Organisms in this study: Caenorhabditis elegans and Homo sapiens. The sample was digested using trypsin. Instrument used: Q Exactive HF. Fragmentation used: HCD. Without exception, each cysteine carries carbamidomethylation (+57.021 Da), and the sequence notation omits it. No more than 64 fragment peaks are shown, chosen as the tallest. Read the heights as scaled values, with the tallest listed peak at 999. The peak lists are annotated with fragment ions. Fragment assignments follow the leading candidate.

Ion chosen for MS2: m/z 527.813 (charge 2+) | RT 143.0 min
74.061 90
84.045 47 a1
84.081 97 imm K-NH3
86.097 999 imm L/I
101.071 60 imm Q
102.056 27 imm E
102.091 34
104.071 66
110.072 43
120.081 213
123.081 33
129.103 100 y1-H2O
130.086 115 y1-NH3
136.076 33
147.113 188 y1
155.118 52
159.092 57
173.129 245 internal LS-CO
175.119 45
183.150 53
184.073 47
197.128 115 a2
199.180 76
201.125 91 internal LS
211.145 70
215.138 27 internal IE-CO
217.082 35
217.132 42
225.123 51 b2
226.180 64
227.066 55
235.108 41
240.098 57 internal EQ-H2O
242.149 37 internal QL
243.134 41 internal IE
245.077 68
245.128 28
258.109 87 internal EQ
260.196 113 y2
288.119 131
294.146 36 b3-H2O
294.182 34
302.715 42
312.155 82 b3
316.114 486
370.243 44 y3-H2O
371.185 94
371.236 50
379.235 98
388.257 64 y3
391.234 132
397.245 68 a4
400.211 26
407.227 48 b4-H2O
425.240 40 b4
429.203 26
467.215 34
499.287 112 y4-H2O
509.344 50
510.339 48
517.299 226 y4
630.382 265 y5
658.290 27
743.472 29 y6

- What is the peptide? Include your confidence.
  * (-17.03)-QLSLIEQLK, 99%

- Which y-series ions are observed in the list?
  y1, y2, y3, y4, y5 and y6.